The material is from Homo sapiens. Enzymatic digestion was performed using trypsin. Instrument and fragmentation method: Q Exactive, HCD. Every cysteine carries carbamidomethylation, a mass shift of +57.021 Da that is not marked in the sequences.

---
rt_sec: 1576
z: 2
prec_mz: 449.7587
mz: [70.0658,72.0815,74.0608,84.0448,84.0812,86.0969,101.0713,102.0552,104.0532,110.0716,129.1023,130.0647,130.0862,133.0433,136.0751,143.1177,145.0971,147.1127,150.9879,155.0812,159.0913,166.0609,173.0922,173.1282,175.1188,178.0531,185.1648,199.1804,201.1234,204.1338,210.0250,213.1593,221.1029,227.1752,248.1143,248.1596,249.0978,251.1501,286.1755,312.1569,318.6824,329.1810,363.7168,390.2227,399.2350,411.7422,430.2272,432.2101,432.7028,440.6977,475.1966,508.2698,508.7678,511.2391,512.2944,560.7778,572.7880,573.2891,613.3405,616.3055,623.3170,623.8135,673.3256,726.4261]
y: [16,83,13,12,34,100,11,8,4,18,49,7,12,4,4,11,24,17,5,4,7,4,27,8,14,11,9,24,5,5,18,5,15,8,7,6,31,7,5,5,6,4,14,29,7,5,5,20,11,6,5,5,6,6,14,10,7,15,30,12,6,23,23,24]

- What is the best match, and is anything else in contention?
  TALTSHLR
Posterior probability: 0.99
Alternative assignments: none in contention

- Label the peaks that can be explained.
  74.0608 → a1
86.0969 → imm L/I
110.0716 → imm H
145.0971 → a2
155.0812 → b2-H2O
173.0922 → b2
175.1188 → y1
286.1755 → b3
363.7168 → y6 2+
399.2350 → y7 2+
512.2944 → y4
613.3405 → y5
726.4261 → y6